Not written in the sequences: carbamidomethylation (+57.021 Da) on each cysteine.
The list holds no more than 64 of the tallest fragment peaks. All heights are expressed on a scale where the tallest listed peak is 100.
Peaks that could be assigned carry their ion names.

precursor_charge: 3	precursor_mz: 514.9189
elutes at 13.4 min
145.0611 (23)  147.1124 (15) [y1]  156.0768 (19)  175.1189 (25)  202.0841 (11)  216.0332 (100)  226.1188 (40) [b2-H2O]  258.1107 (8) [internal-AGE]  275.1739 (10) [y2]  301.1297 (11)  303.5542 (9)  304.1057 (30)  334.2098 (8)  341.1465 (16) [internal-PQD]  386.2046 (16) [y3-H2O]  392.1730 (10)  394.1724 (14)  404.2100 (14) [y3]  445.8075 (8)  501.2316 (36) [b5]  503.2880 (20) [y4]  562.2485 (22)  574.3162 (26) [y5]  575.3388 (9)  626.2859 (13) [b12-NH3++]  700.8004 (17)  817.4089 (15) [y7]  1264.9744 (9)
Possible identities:
1. DKAGEPQDQAVEQK	99%
Modifications: none
Theoretical neutral mass: 1541.7322 Da
Mass error: +1.8 ppm
Cleavages seen: 7 of 13
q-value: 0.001
Organism: Bos taurus
Observed mass: 1541.735 Da
Order not fixed by the main ion series: D1-E5, P6-Q7, D8-Q9

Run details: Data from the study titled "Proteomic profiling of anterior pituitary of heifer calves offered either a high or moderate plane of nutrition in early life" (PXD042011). Taxon: Bos taurus. Sample details: material: anterior pituitary; time: 21 weeks of age. Digest: trypsin. Instrument and fragmentation method: Q Exactive HF, HCD.